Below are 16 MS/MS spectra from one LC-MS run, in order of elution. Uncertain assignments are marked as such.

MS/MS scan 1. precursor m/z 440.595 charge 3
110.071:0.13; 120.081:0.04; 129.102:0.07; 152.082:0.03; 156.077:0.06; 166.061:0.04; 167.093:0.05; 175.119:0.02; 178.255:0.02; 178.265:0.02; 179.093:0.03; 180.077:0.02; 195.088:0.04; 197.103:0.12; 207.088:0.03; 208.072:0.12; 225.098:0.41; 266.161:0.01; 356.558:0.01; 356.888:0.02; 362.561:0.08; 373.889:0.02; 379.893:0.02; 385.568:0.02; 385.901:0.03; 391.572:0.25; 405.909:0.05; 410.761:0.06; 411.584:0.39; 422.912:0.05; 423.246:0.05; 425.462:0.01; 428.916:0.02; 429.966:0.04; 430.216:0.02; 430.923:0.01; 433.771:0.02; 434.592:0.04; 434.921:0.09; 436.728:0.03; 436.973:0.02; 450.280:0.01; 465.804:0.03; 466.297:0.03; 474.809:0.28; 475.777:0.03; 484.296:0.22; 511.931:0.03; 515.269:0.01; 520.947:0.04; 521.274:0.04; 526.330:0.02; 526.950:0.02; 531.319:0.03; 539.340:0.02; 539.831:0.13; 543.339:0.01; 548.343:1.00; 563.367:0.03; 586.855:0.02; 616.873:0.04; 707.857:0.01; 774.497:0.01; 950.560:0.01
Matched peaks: nothing assigned
Rank 1: unassigned
Measured neutral mass: 1318.763 Da

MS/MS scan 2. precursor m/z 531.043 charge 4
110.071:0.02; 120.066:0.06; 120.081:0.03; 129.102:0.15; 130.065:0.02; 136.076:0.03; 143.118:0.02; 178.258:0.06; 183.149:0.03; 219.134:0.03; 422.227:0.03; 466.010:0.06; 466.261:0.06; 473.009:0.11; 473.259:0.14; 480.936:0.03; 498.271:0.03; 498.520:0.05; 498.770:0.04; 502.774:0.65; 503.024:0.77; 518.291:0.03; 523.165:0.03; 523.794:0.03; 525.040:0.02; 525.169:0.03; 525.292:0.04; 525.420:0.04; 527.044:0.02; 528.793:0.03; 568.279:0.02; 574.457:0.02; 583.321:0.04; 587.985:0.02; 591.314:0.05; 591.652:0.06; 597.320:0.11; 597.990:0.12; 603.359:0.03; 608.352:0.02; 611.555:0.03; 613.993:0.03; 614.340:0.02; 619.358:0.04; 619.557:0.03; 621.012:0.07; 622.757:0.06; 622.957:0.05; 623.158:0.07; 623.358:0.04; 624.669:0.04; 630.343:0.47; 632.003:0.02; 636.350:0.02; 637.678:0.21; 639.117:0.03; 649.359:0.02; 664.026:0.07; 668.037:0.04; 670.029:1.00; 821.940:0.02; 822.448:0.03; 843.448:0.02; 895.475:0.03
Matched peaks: {"120.066": "y1 +T", "219.134": "y2 +V", "583.321": "y10^2+", "480.936": "y12^3+ +FK", "637.678": "y16^3+", "670.029": "y17^3+ +P", "502.774": "y17^4+", "668.037": "b17^3+", "591.314": "y5-17", "183.149": "a2", "120.081": "Imm-F", "503.024": "y17^4+ M+1"}
Rank 1: IPANREFKSEKGRNKFVT
Certainty: medium
Measured neutral mass: 2120.143 Da

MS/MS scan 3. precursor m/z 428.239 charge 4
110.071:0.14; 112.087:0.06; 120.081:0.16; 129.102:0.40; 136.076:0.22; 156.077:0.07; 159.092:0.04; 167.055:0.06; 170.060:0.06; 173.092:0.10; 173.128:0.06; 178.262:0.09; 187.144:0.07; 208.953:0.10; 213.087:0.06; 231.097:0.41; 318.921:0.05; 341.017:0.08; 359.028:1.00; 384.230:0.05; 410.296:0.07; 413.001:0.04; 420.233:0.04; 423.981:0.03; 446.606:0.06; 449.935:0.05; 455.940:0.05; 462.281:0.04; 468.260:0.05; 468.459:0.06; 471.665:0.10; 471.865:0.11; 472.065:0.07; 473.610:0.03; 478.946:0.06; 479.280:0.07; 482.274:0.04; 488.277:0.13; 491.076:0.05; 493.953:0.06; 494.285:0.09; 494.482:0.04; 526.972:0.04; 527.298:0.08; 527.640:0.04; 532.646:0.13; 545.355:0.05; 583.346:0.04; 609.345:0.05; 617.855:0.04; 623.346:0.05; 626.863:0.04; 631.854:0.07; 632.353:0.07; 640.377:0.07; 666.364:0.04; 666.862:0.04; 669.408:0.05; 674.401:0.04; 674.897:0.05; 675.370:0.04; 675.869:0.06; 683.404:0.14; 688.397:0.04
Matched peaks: {"231.097": "y2 +PD", "545.355": "b4", "462.281": "b7^2+ +SYK", "583.346": "b9^2+ +NK", "626.863": "b10^2+ +S", "683.404": "b11^2+ +L", "455.940": "b11^3+", "493.953": "b12^3+ +N", "213.087": "y2-18", "617.855": "b10-18^2+", "674.401": "b11-18^2+", "674.897": "b11-17^2+", "423.981": "p-17^4+", "112.087": "Imm-R-17", "120.081": "Imm-F", "136.076": "Imm-Y", "494.285": "b12^3+ M+1"}
Rank 1: FRLKSYKNKSLNPD
Certainty: fairly high
Molecular formula: C77H124N22O22 | Theoretical neutral mass: 1708.9261 Da | Explained intensity: 27% | Cleavages seen: 6 of 13 | Measured neutral mass: 1708.927 Da

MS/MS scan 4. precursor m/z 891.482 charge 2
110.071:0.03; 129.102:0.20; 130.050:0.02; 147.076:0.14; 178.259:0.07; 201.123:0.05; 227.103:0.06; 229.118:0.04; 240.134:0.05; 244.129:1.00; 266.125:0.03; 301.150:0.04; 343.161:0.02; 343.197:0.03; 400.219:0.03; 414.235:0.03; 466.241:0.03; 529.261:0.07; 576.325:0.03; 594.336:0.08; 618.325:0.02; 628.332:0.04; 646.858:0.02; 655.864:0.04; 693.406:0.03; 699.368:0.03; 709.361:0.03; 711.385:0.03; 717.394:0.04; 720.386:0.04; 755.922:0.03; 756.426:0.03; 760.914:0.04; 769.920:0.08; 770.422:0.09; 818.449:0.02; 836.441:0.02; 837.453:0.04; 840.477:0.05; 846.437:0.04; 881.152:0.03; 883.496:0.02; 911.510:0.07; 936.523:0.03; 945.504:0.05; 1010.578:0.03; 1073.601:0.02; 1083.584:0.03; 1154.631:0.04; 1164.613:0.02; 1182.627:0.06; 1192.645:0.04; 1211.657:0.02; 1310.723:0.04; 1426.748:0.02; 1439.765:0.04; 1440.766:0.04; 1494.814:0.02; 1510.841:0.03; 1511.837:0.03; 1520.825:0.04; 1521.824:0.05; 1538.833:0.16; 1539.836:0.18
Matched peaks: {"147.076": "y1 +Q", "244.129": "y2 +P", "343.197": "y3 +V", "709.361": "y6 +HQT", "837.453": "y7 +K", "936.523": "y8 +V", "1154.631": "y10 +AF", "229.118": "b2 +VE", "414.235": "b4 +KG", "529.261": "b5 +D", "628.332": "b6 +V", "699.368": "b7 +A", "846.437": "b8 +F", "945.504": "b9 +V", "1073.601": "b10 +K", "1439.765": "b13 +HQT", "720.386": "b13^2+", "1538.833": "b14 +V", "769.920": "b14^2+", "818.449": "b15^2+ +P", "130.050": "y1-17", "227.103": "y2-17", "1192.645": "b11-18", "711.385": "b13-18^2+", "1520.825": "b14-18", "760.914": "b14-18^2+", "201.123": "a2", "1510.841": "a14", "266.125": "internal HQ", "301.150": "internal KGD", "343.161": "internal GDVA", "400.219": "internal KGDV", "466.241": "internal HQTV", "110.071": "Imm-H", "770.422": "b14^2+ M+1", "1440.766": "b13 M+1", "1511.837": "a14 M+1", "1521.824": "b14-18 M+1", "1539.836": "b14 M+1"}
Rank 1: VEKGDVAFVKHQTVPQ
Certainty: high
Molecular formula: C80H128N22O24 | Theoretical neutral mass: 1780.9472 Da | Explained intensity: 73% | Cleavages seen: 11 of 15 | Measured neutral mass: 1780.949 Da

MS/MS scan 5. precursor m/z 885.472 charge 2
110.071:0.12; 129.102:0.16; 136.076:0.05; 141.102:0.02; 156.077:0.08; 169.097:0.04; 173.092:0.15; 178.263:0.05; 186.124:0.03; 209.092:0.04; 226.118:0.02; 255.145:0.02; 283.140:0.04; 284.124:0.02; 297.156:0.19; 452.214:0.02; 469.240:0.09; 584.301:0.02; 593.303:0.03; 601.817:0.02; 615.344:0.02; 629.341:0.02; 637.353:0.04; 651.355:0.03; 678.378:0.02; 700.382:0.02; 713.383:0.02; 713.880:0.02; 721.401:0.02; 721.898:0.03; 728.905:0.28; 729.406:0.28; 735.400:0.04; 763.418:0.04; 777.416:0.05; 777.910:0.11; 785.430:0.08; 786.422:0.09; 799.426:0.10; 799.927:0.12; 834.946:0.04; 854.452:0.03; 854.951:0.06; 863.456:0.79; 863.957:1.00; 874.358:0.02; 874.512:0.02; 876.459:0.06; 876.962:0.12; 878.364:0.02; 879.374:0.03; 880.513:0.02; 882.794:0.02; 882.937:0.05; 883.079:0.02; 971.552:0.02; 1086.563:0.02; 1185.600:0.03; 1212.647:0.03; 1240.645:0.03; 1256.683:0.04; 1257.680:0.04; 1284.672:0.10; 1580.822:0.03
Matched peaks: nothing assigned
Rank 1: none found
Measured neutral mass: 1768.929 Da

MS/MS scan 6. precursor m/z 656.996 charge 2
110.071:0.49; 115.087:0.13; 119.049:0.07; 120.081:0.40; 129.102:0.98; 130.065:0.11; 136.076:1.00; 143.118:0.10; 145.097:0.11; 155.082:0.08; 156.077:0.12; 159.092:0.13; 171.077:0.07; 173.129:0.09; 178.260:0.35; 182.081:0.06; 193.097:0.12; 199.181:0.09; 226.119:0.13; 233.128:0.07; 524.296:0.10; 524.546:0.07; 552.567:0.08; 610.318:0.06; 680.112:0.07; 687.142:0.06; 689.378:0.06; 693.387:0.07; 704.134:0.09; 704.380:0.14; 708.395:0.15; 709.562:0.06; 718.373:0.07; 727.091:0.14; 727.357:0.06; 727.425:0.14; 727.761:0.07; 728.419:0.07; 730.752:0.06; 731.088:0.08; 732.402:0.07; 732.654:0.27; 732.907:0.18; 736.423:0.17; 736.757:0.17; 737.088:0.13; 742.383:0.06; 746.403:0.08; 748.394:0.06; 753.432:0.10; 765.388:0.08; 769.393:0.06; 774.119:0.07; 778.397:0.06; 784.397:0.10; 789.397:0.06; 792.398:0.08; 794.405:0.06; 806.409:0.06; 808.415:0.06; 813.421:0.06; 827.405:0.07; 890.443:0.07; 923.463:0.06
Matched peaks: nothing assigned
Rank 1: unknown
Measured neutral mass: 1311.977 Da

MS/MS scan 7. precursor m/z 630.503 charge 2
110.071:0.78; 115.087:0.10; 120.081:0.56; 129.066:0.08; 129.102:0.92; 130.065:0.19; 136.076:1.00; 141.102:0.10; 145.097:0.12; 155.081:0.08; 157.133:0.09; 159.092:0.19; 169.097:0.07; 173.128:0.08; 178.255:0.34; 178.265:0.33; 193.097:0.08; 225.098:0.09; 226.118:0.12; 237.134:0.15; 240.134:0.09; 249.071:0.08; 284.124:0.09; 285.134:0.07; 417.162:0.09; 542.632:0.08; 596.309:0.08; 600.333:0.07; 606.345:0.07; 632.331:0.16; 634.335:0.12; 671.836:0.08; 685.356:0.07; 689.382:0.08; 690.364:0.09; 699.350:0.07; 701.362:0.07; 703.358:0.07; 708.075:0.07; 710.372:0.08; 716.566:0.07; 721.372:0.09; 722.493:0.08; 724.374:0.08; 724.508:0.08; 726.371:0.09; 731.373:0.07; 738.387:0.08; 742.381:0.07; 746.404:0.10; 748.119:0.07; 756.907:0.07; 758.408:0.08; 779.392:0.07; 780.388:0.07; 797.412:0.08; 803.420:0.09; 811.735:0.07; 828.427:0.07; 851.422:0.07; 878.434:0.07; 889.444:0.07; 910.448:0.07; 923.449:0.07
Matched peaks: nothing assigned
Rank 1: unassigned
Measured neutral mass: 1258.991 Da

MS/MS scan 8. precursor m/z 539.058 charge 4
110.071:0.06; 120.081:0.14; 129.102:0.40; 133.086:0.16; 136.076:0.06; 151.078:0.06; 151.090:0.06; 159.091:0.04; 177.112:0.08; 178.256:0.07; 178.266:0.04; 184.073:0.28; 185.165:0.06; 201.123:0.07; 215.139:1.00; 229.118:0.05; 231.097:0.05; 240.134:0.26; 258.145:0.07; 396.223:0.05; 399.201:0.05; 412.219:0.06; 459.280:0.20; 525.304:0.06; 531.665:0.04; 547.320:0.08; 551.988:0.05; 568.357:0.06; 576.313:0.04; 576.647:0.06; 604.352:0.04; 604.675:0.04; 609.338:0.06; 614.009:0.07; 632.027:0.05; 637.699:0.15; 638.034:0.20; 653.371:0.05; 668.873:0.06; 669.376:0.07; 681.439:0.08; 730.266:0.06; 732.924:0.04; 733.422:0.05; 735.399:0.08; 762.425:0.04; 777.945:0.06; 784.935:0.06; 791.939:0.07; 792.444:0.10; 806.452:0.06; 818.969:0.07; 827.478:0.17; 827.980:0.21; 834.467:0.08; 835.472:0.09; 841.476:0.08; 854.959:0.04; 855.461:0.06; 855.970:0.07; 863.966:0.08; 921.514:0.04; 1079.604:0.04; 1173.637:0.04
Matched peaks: {"215.139": "y2 +PV", "258.145": "b2 +KE", "412.219": "b4 +PG", "525.304": "b5 +L", "653.371": "b6 +Q", "604.352": "b10^2+", "668.873": "b11^2+ +E", "732.924": "b12^2+ +K", "806.452": "b13^2+ +F", "863.966": "b14^2+ +D", "576.313": "b14^3+", "614.009": "b15^3+ +L", "240.134": "b2-18", "854.959": "b14-18^2+", "855.461": "b14-17^2+", "396.223": "internal PGLQ", "120.081": "Imm-F", "159.091": "Imm-W", "576.647": "b14^3+ M+1", "669.376": "b11^2+ M+1", "733.422": "b12^2+ M+1", "855.970": "b14-17^2+ M+1"}
Rank 1: KEPGLQIWRVEKFDLVPV
Certainty: high
Molecular formula: C102H161N25O26 | Theoretical neutral mass: 2152.2045 Da | Explained intensity: 39% | Cleavages seen: 11 of 17 | Measured neutral mass: 2152.203 Da

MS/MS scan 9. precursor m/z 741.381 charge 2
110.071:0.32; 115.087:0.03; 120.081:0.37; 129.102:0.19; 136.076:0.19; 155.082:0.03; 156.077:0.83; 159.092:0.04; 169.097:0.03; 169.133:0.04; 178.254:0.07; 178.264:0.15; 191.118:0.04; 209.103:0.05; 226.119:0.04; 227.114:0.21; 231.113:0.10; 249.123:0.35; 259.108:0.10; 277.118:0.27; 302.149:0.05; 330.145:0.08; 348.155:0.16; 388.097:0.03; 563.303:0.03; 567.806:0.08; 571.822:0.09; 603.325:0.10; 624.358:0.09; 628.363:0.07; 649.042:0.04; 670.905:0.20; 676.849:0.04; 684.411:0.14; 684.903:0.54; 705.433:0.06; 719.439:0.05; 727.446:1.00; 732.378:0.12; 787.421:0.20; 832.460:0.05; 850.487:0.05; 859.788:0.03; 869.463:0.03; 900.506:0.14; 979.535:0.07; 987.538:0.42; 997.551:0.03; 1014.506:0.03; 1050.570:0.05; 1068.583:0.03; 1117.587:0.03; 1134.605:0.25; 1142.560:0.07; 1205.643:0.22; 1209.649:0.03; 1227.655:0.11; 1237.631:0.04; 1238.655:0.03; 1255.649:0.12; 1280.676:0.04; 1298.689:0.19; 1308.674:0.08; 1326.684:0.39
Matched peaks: {"156.077": "y1 +H", "227.114": "y2 +A", "624.358": "y5 +RQL", "787.421": "y6 +Y", "900.506": "y7 +L", "987.538": "y8 +S", "1134.605": "y9 +F", "567.806": "y9^2+", "1205.643": "y10 +A", "603.325": "y10^2+", "277.118": "b2 +EF", "348.155": "b3 +A", "1014.506": "b8", "1142.560": "b9 +Q", "1255.649": "b10 +L", "1326.684": "b11 +A", "209.103": "y2-18", "1117.587": "y9-17", "259.108": "b2-18", "330.145": "b3-18", "1237.631": "b10-18", "1308.674": "b11-18", "249.123": "a2", "1227.655": "a10", "1298.689": "a11", "732.378": "p-18^2+", "110.071": "Imm-H", "120.081": "Imm-F", "136.076": "Imm-Y"}
Rank 1: EFAFSLYRQLAH
Certainty: high
Molecular formula: C70H100N18O18 | Theoretical neutral mass: 1480.7463 Da | Explained intensity: 61% | Cleavages seen: 10 of 11 | Measured neutral mass: 1480.747 Da

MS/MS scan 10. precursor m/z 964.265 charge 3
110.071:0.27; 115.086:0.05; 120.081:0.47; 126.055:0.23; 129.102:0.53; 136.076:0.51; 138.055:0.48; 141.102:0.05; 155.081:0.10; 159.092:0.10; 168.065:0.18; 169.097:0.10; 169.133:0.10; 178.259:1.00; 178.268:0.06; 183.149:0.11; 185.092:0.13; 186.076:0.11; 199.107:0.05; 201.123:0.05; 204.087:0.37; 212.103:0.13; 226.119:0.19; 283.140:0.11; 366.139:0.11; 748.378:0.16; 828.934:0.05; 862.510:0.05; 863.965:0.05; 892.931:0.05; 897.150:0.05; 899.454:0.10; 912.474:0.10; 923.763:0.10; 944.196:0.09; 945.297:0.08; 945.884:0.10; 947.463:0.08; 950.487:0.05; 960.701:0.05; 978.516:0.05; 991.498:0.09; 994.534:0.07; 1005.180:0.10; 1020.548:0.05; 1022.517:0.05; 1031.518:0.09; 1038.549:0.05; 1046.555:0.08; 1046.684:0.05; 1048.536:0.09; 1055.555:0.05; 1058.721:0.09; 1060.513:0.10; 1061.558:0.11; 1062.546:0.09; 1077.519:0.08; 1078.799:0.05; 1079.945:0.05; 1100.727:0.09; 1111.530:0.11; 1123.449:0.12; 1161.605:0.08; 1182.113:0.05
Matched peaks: nothing assigned
Rank 1: no confident match
Measured neutral mass: 2889.773 Da

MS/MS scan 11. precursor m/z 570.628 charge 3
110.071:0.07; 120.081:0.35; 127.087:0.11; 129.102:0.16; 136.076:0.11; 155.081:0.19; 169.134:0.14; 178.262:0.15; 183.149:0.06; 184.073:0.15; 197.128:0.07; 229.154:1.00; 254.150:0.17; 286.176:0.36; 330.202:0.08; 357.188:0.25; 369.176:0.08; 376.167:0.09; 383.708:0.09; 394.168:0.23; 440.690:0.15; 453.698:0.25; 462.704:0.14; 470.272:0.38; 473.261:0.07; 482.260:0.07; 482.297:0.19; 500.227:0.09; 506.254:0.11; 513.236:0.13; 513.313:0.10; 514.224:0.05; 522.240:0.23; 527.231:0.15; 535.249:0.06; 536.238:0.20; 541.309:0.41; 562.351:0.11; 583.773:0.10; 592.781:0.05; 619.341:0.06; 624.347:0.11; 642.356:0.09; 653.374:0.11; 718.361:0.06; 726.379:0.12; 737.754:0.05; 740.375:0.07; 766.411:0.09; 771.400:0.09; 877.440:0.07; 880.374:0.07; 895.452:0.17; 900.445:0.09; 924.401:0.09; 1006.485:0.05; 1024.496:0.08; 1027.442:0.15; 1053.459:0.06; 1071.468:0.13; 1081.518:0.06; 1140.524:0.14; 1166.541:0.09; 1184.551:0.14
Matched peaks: nothing assigned
Rank 1: no peptide assigned
Measured neutral mass: 1708.862 Da

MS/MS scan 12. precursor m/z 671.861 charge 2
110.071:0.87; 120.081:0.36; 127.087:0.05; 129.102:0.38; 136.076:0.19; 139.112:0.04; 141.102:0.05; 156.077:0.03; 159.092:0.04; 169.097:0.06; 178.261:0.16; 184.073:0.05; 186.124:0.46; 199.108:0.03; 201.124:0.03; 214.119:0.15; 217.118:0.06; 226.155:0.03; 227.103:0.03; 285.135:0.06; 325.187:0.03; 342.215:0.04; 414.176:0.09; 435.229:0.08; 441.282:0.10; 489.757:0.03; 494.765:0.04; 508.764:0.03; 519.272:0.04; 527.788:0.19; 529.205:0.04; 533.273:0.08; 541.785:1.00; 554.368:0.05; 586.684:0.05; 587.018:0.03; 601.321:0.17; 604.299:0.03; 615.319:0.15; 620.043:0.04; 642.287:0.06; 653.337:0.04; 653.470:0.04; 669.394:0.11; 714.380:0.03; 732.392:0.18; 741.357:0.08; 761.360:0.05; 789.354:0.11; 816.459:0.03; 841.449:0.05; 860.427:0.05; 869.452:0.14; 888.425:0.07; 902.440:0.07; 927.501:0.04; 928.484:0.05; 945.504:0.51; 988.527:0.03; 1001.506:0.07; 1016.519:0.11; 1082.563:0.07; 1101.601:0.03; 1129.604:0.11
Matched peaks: nothing assigned
Rank 1: no confident match
Measured neutral mass: 1341.707 Da

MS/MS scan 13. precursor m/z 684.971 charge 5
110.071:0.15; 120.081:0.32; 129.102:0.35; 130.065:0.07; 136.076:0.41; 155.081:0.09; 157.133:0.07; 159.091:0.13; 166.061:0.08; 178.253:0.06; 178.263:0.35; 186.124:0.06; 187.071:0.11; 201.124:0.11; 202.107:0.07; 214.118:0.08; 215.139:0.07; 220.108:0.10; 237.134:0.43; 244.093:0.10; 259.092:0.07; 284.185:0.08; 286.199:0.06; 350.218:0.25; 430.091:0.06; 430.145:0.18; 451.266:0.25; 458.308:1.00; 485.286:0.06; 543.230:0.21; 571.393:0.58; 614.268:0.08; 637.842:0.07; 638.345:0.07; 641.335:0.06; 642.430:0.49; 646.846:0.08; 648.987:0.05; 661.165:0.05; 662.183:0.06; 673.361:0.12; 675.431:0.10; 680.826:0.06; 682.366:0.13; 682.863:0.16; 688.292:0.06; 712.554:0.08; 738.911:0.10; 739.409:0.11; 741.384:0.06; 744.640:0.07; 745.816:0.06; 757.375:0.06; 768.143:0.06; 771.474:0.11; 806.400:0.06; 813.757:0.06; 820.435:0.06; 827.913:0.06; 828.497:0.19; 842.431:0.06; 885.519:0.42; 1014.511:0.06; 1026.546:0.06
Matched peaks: nothing assigned
Rank 1: not identified
Measured neutral mass: 3419.819 Da

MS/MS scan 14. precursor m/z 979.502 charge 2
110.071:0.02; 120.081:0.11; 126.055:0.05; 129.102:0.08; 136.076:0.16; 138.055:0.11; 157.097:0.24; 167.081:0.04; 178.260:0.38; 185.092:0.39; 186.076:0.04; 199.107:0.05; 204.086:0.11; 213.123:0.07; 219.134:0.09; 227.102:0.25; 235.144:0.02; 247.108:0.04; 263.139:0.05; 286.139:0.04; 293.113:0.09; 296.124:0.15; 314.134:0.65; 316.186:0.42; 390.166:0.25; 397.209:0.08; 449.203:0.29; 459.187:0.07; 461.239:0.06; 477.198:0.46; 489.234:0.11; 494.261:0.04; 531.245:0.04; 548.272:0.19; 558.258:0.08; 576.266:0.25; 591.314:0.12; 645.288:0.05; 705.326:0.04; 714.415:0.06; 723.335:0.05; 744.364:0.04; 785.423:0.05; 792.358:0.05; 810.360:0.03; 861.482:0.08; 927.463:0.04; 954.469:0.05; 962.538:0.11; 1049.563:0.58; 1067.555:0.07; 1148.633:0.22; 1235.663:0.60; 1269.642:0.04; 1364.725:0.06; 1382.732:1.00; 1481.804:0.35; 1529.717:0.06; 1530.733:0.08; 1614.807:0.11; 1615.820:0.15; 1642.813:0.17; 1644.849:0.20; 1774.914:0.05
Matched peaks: {"219.134": "y2 +SL", "316.186": "y3 +P", "714.415": "y6 +REL", "861.482": "y7 +F", "962.538": "y8 +T", "1049.563": "y9 +S", "1148.633": "y10 +V", "1235.663": "y11 +S", "1382.732": "y12 +F", "1481.804": "y13 +V", "1644.849": "y14 +Y", "185.092": "b2 +SP", "314.134": "b3 +E", "477.198": "b4 +Y", "576.266": "b5 +V", "723.335": "b6 +F", "810.360": "b7 +S", "1529.717": "b13", "1642.813": "b14 +L", "1364.725": "y12-18", "927.463": "y16-17^2+", "167.081": "b2-18", "296.124": "b3-18", "459.187": "b4-18", "558.258": "b5-18", "705.326": "b6-18", "792.358": "b7-18", "157.097": "a2", "286.139": "a3", "449.203": "a4", "548.272": "a5", "1614.807": "a14", "199.107": "internal PE-28", "227.102": "internal PE", "235.144": "internal YV-28", "263.139": "internal YV", "293.113": "internal EY", "390.166": "internal PEY", "489.234": "internal PEYV", "120.081": "Imm-F", "136.076": "Imm-Y", "1530.733": "b13 M+1", "1615.820": "a14 M+1"}
Rank 1: SPEYVFSVSTFRELPSL
Certainty: high
Molecular formula: C91H136N20O28 | Theoretical neutral mass: 1956.9833 Da | Explained intensity: 84% | Cleavages seen: 13 of 16 | Measured neutral mass: 1956.989 Da

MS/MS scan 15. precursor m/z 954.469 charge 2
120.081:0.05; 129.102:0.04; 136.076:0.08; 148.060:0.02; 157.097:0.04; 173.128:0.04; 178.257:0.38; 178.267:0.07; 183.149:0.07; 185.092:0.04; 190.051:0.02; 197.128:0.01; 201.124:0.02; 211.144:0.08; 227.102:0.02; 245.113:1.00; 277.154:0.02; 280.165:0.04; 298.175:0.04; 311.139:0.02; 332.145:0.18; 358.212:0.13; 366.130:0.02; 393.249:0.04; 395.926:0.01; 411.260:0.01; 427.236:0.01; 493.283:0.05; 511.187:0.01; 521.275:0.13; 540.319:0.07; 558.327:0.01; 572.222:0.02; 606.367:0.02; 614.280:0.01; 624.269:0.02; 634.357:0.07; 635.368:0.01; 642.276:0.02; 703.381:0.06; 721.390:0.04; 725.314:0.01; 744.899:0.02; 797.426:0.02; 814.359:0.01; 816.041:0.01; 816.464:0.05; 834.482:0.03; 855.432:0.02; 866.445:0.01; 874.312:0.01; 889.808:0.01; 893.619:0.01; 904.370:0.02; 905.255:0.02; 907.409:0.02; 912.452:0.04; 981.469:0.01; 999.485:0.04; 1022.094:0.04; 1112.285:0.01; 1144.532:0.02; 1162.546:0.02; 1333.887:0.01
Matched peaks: {"148.060": "y1 +E", "245.113": "y2 +P", "332.145": "y3 +S", "201.124": "b2 +SL", "298.175": "b3 +P", "411.260": "b4 +L", "558.327": "b5 +F", "721.390": "b6 +Y", "834.482": "b7 +I", "227.102": "y2-18", "280.165": "b3-18", "393.249": "b4-18", "540.319": "b5-18", "703.381": "b6-18", "816.464": "b7-18", "173.128": "a2", "157.097": "internal SP-28", "183.149": "internal LP-28", "185.092": "internal SP", "211.144": "internal LP", "277.154": "internal YI", "311.139": "internal FY", "358.212": "internal PLF", "366.130": "internal YDS", "521.275": "internal PLFY", "634.357": "internal PLFYI", "797.426": "internal PLFYIY", "120.081": "Imm-F", "136.076": "Imm-Y"}
Rank 1: SLPLFYIYDSYLTSPE
Certainty: high
Molecular formula: C92H130N16O28 | Theoretical neutral mass: 1906.9240 Da | Explained intensity: 69% | Cleavages seen: 9 of 15 | Measured neutral mass: 1906.923 Da

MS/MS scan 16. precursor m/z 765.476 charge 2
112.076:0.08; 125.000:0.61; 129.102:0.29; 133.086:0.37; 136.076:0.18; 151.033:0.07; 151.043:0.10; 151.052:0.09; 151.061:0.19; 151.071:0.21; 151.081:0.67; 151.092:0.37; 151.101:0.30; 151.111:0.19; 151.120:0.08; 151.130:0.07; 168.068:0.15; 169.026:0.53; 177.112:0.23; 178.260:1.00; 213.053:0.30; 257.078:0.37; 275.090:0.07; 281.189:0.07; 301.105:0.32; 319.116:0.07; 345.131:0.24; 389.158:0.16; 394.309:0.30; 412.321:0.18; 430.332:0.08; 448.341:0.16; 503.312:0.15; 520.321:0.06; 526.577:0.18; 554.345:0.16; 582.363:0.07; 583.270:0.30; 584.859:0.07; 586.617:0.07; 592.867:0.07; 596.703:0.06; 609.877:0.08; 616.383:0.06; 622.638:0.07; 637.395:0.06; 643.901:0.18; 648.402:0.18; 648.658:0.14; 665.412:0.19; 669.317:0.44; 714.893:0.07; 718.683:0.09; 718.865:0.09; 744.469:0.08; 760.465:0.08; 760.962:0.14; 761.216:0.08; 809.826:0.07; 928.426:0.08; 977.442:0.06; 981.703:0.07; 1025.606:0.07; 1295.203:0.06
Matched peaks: nothing assigned
Rank 1: unassigned
Measured neutral mass: 1528.937 Da

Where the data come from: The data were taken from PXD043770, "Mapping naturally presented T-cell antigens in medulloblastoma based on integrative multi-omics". Sample source (organism): Homo sapiens. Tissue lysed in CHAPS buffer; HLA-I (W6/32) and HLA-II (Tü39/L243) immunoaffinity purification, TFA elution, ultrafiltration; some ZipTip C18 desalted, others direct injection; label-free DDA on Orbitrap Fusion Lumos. The sample: material: brain tumor tissue; clinical group: medulloblastoma; extract: HLA class II immunoprecipitation (Tü39 and L243). Enzyme: none (no digestion step). Fragmentation was carried out by HCD, with Orbitrap Fusion Lumos as the instrument.